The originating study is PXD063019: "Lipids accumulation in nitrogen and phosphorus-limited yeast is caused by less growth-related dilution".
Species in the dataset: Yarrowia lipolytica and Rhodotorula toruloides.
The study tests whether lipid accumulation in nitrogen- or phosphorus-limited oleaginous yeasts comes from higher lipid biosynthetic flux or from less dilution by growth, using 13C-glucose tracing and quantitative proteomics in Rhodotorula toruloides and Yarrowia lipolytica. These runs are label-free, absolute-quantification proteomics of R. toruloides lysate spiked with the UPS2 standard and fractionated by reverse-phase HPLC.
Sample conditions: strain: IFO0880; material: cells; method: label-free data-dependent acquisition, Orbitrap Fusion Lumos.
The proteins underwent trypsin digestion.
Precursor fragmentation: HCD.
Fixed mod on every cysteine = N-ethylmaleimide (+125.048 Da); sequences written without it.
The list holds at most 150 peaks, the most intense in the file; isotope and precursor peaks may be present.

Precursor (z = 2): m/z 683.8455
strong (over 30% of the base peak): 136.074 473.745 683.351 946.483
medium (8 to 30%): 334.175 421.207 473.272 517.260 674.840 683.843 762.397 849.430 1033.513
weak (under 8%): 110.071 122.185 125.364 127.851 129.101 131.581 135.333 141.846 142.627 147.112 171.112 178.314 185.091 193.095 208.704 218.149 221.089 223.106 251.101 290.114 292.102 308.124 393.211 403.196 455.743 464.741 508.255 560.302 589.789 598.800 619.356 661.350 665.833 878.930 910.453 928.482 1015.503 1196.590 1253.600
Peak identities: 129.101 -> y1-H2O, 136.074 -> Y immonium, 147.112 -> y1, 171.112 -> b2, 185.091 -> SP internal, 193.095 -> GY-CO internal, 218.149 -> y2, 221.089 -> GY internal, 223.106 -> YS-CO internal, 251.101 -> YS internal, 290.114 -> GYS-H2O internal, 308.124 -> GYS internal, 334.175 -> b3, 393.211 -> a4, 403.196 -> b4-H2O, 421.207 -> b4, 464.741 -> y10-H2O²⁺, 473.272 -> y5, 473.745 -> y10²⁺, 508.255 -> y11-H2O²⁺, 517.260 -> y11²⁺, 560.302 -> y6, 589.789 -> y12-H2O²⁺, 661.350 -> y7, 674.840 -> p-H2O²⁺, 683.843 -> p²⁺, 762.397 -> y8, 849.430 -> y9, 946.483 -> y10, 1015.503 -> y11-H2O, 1033.513 -> y11, 1253.600 -> y13
Candidate: LGYSPSTTSPSAAK (confidence 99%)
Calculated monoisotopic mass: 1365.6776 Da; Precursor error: -0.9 ppm; Intensity explained: 81%; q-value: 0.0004; Organism: Rhodotorula toruloides